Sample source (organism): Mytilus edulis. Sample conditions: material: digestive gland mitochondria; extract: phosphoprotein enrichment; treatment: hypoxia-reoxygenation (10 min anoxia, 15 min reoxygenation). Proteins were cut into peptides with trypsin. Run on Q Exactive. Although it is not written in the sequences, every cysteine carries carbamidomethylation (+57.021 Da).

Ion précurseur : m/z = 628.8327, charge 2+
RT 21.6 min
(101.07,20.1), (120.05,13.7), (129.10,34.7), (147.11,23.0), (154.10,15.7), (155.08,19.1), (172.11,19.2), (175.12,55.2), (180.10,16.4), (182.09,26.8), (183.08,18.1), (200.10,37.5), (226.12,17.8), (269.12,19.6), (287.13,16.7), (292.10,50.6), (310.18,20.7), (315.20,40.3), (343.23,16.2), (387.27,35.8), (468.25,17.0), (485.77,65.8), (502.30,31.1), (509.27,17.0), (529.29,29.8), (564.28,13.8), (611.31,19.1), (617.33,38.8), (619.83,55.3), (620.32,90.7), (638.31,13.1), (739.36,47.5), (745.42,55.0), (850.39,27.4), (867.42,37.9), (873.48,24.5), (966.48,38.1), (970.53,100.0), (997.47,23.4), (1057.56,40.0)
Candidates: {"QASPQKDDLVR": "99%"}
Calculated monoisotopic mass: 1255.6521 Da
Cleavages seen: 8 of 10
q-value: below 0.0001
Species: Mytilus edulis
Stretches of unproven order: Q1-A2, L9-V10
Interpreted peaks: {"175.12": "y1", "387.27": "y3", "502.30": "y4", "617.33": "y5", "745.42": "y6", "873.48": "y7", "970.53": "y8", "485.77": "y8²⁺", "1057.56": "y9", "529.29": "y9²⁺", "200.10": "b2", "287.13": "b3", "182.09": "b2-H2O", "183.08": "b2-NH3", "269.12": "b3-H2O", "101.07": "a1", "172.11": "a2", "619.83": "prec-H2O²⁺", "620.32": "prec-NH3²⁺", "226.12": "internal PQ"}
Probable co-eluting peptide: SGM[+15.9949]VQTEAQYK/2 at m/z 629.29, with y1 147.11, b3 292.10, y2 310.18, y4 509.27, y5 638.31, y6 739.36, y7 867.42, y8 966.48